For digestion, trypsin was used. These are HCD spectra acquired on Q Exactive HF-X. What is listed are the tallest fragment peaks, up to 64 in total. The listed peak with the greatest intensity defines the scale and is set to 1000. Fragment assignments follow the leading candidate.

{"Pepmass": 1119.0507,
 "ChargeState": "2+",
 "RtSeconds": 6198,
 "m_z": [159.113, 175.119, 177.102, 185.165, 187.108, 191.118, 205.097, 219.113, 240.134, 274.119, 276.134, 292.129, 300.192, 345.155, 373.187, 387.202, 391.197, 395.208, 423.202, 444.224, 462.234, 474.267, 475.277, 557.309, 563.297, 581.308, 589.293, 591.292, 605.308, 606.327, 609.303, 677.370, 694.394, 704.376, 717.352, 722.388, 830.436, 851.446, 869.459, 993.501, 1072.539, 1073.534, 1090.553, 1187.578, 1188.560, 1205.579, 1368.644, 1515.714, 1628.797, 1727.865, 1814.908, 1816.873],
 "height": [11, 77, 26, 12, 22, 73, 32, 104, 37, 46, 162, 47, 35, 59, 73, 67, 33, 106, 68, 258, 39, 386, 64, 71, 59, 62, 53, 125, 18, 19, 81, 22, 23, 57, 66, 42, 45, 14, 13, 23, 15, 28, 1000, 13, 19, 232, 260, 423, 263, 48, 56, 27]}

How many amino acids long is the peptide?
Residues: 19.

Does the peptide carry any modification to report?
Modifications to report: none.

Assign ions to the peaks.
175.119 [y1 +R] | 474.267 [y4 +GIE] | 589.293 [y5 +D] | 717.352 [y6 +Q] | 830.436 [y7 +L] | 993.501 [y8 +Y] | 1090.553 [y9 +P] | 1205.579 [y10 +D] | 1368.644 [y11 +Y] | 1515.714 [y12 +F] | 1628.797 [y13 +I] | 1727.865 [y14 +V] | 1814.908 [y15 +S] | 219.113 [b2 +AF] | 276.134 [b3 +G] | 423.202 [b4 +F] | 609.303 [b6 +SV] | 722.388 [b7 +I] | 869.459 [b8 +F] | 1072.539 [y9-H2O] | 1073.534 [y9-NH3] | 1187.578 [y10-H2O] | 1188.560 [y10-NH3] | 591.292 [b6-H2O] | 704.376 [b7-H2O] | 851.446 [b8-H2O] | 191.118 [a2] | 395.208 [a4] | 581.308 [a6] | 694.394 [a7] | 159.113 [int SV-CO] | 177.102 [int FG-CO] | 187.108 [int SV] | 205.097 [int FG] | 274.119 [int GFS-H2O] | 292.129 [int GFS] | 300.192 [int SVI] | 391.197 [int GFSV]

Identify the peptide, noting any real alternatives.
AFGFSVIFYDPYLQDGIER
Match probability: 0.99

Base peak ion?
m/z 1090.553 corresponds to y9, i.e. the last 9 residues (PYLQDGIER), charge 1+.

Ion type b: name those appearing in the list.
b2, b3, b4, b6, b7 and b8.

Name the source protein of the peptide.
C-terminal-binding protein 2 (Ctbp2, P56546), residues 201 to 219.